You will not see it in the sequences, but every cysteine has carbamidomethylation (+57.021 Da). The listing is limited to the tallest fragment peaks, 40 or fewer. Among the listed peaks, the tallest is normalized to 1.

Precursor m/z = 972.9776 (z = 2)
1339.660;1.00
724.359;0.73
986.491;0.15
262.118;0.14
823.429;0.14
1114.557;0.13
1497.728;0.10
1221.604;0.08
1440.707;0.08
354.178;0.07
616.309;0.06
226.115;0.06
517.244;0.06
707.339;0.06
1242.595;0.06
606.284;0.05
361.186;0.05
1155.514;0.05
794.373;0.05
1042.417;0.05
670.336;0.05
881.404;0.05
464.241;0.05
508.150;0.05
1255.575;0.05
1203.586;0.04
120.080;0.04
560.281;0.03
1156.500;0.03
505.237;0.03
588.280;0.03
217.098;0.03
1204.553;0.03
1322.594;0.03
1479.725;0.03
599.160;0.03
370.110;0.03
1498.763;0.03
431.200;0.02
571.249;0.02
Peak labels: y4 (464.241), y6 +PY (724.359), y7 +V (823.429), y8 +Y (986.491), y9 +Q (1114.557), y11 +PQ (1339.660), y11^2+ (670.336), y12 +T (1440.707), y13 +G (1497.728), b2 +FN (262.118), b3 +V (361.186), b5 +SG (505.237), b6 +T (606.284), y6-NH3 (707.339), y13-H2O (1479.725), b6-H2O (588.280), b11-H2O (1203.586), b11-NH3 (1204.553), int PQQ (354.178), int PQQYV (616.309), F immonium (120.080)
Top hit: FNVSGTPQQYVPYSTTR (99%)
Modifications: none
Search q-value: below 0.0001
From protein: NADH dehydrogenase [ubiquinone] 1 alpha subcomplex subunit 12 (NDUFA12, A0A4X1SJF2)
Neutral mass: 1943.941 Da
Residues whose order the peaks leave open: F1-N2, P7-Q8, P12-Y13, S14-R17

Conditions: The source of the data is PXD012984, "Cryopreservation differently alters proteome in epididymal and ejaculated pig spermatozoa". The sample was taken from Sus scrofa domesticus. Conditions of this sample: material: spermatozoa. Proteolysis was carried out with trypsin. The instrument in this experiment was TripleTOF 5600.